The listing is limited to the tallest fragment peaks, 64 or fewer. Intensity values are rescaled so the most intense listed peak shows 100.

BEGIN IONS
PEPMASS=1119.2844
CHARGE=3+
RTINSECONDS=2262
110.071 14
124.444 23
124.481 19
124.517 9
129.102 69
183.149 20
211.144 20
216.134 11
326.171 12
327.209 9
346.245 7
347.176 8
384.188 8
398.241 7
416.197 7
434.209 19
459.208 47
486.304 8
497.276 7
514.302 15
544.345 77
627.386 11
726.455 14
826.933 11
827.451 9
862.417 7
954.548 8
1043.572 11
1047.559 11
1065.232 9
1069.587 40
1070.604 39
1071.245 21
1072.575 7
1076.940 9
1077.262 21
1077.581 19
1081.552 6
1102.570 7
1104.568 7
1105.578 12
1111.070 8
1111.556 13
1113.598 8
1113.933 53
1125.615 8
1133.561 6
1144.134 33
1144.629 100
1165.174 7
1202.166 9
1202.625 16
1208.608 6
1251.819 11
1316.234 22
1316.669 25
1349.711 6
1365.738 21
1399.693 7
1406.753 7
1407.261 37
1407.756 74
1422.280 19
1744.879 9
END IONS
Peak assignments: 129.102 -> y1-H2O | 346.245 -> y3 | 384.188 -> b4-NH3 | 398.241 -> internal GNIL | 486.304 -> a5 | 497.276 -> b5-NH3 | 514.302 -> b5 | 544.345 -> y5 | 627.386 -> b6 | 726.455 -> b7 | 954.548 -> b9 | 1069.587 -> b10 | 1070.604 -> y10 | 1113.598 -> prec-NH3³⁺ | 1144.134 -> y20²⁺ | 1406.753 -> b25²⁺
First choice: KTGNILVEVDPKYFRPAEVEQLLGDPTKAK
Reliability: 0.90
Other candidates: -
Modifications: none
Elemental formula: C152H247N39O46
Monoisotopic mass: 3354.8187 Da
Share of listed intensity explained: 30%
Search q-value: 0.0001
Protein's organism: Akkermansia muciniphila
Measured neutral mass: 3354.831 Da
Order taken from the database: K1-I5, E8-V9, P11-E20, Q21-D25, P26-T27, K28-K30

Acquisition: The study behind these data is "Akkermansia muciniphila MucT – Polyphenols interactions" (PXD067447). The analysed material came from Akkermansia muciniphila ATCC BAA-835. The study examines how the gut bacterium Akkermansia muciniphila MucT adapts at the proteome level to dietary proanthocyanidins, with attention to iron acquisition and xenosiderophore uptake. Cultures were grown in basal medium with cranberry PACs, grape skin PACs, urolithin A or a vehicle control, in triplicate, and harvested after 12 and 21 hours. Experimental condition: strain: MucT (ATCC BAA-835); material: cells; medium: basal medium; treatment: vehicle control; time: 21 h. Proteins were proteolysed with trypsin. Fragmentation: HCD; instrument: Orbitrap Exploris 480.